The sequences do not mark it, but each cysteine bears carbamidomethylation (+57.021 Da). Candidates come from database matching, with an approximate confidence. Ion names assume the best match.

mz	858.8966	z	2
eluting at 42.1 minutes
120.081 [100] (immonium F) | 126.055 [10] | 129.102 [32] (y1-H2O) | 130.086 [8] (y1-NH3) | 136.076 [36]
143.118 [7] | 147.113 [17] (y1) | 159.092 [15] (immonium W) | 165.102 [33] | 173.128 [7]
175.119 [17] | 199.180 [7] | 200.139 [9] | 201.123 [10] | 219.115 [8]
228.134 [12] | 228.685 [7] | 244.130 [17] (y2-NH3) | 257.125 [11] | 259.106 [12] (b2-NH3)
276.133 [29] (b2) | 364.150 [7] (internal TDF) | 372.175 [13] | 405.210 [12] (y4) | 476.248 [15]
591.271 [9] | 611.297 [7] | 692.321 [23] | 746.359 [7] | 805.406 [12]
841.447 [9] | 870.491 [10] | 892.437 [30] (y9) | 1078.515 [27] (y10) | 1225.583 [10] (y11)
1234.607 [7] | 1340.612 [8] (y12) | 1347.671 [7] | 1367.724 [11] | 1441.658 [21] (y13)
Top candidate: FQTDFWAITDSGSNK, 0.99
Modified residues: none
Elemental formula: C77H109N19O26
Precursor error: -0.3 ppm
Bonds covered: 7 of 14
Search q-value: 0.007
Neutral mass: 1715.779 Da
Stretches of unproven order: F1-Q2, A7-S11, G12-N14

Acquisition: The enzyme used for digestion was trypsin. Instrument = Q Exactive HF; fragmentation = HCD.